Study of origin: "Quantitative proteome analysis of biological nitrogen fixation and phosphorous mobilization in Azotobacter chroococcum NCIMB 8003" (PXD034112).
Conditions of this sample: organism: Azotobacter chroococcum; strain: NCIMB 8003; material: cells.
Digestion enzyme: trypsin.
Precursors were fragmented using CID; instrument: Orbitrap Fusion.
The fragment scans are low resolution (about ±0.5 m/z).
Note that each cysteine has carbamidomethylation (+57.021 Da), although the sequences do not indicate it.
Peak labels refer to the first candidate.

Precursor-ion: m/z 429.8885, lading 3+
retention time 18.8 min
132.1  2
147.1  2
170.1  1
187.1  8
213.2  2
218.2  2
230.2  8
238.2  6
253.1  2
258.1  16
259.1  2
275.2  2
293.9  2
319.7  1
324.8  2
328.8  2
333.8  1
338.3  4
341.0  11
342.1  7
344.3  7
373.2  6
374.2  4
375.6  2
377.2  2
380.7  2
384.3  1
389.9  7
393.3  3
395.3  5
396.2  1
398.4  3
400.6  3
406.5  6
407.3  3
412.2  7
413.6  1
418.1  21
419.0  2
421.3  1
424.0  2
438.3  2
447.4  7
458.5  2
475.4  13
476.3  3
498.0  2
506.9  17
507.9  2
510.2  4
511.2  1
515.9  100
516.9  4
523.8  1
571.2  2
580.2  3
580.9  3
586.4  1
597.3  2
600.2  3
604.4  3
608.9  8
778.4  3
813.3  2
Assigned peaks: y4 = 475.4, y4++ = 238.2, y5 = 604.4, y7 = 778.4, y7++ = 389.9, y8++ = 447.4, y9++ = 515.9, y10++ = 608.9, b2 = 258.1, b3 = 395.3, b4 = 510.2, b5 = 597.3, b7 = 813.3, y9-H2O++ = 506.9, a2 = 230.2, b3 M+1 = 396.2, y4 M+1 = 476.3, b4 M+1 = 511.2
Suggested sequence: AWHDSSETVKK, confident
PTMs: none; Calculated mass: 1286.6255 Da; Precursor mass error: +14.1 ppm; Intensity explained: 57%; Backbone bonds with an ion: 7 of 10; Order taken from the database: T8-K11